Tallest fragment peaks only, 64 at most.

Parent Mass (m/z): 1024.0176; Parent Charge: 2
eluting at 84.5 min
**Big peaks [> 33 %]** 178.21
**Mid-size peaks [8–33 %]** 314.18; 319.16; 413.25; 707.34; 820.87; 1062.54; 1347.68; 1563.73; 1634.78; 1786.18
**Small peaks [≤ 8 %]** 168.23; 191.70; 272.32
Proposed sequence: GLK(+114.04)ASEWVQQVSGLMDGK
Match probability: 0.90
Also possible: none close
Modifications: a diglycine remnant of ubiquitin on K3
Calculated monoisotopic mass: 2046.0204 Da
Intensity explained: 39%
Backbone bonds with an ion: 6 of 17
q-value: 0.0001
Protein's organism: Homo sapiens
Neutral mass: 2046.021 Da
Residues whose order the peaks leave open: G1-K3, S5-E6, W7-V8, Q9-V11, S12-M15, D16-K18
Assignments:
y3	319.16
b3	413.25
y7	707.34
y10	1062.54
y12	1347.68
y14	1563.73
y15	1634.78

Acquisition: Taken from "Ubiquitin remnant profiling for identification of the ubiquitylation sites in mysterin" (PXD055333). Taxonomy: Homo sapiens. Sample conditions: strain: HEK293T; material: cells; genotype: mysterin RING finger and RZ finger mutant (H4014N/H4509A) overexpression; extract: K-ε-GG ubiquitin remnant peptide enrichment. Enzyme: trypsin. Acquired on Orbitrap Fusion Lumos with HCD.